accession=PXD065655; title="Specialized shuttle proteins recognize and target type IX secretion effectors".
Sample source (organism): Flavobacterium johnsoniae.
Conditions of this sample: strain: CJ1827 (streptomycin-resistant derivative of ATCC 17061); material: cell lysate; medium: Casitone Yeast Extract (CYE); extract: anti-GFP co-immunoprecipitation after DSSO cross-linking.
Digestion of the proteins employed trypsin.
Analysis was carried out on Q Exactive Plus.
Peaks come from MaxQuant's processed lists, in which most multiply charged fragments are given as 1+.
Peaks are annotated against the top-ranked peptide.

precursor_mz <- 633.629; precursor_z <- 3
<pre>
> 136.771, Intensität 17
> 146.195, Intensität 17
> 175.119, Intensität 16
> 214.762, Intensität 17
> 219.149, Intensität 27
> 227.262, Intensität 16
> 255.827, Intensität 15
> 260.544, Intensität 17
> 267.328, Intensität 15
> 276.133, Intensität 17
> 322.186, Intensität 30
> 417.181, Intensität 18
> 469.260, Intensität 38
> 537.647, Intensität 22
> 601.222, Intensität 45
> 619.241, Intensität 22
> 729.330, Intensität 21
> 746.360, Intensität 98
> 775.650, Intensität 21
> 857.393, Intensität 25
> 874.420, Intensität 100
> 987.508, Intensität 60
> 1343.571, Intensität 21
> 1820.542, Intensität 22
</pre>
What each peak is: y1 = 175.12, internal-FQ = 276.13, y2 = 322.19, b4-18 = 417.18, y3 = 469.26, b6-18 = 619.24, y5-17 = 729.33, y5 = 746.36, y6-17 = 857.39, y6 = 874.42, y7 = 987.51
First choice: EGFTDSFQLQNYFFR
Estimated confidence: 90%
Chemical formula: C89H119N21O26
Monoisotopic mass: 1897.8635 Da
Explained intensity: 62%
Bond coverage: 6 of 14
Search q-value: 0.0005
Order not fixed by the main ion series: E1-Q8, N11-Y12